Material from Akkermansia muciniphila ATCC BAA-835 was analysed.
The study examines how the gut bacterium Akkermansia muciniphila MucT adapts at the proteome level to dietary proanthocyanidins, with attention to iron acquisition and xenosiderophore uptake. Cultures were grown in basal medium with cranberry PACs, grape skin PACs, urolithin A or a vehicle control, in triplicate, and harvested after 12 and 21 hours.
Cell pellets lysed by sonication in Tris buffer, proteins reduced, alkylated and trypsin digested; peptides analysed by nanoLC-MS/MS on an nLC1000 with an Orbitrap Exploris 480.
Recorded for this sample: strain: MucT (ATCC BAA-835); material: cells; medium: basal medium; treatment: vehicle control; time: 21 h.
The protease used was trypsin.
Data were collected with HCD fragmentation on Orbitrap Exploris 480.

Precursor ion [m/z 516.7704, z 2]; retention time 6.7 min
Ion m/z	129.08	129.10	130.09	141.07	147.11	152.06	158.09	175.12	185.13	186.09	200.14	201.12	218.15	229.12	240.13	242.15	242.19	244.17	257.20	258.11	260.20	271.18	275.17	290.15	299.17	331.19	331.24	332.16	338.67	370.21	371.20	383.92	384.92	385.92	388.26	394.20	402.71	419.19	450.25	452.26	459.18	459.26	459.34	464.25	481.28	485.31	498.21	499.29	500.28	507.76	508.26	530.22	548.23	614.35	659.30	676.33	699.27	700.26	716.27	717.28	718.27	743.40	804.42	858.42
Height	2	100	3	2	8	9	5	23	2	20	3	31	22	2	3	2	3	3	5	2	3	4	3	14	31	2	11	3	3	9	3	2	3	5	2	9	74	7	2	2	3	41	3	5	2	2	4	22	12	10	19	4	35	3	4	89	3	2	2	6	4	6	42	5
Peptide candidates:
  DIKKEEDR, 99%
Mods: none | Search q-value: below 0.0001 | Protein: General substrate transporter (Amuc_0419, B2UNE5) | Position in protein: 478-485 | Organism: Akkermansia muciniphila | Neutral mass: 1031.526 Da
Peak assignments:
175.12: y1
290.15: y2
419.19: y3
548.23: y4
676.33: y5
338.67: y5²⁺
804.42: y6
402.71: y6²⁺
459.26: y7²⁺
229.12: b2
485.31: b4
614.35: b5
743.40: b6
858.42: b7
158.09: y1-NH3
530.22: y4-H2O
659.30: y5-NH3
394.20: y6-NH3²⁺
450.25: y7-H2O²⁺
201.12: a2
507.76: p-H2O²⁺
508.26: p-NH3²⁺
242.19: int(IK)
257.20: int(KK)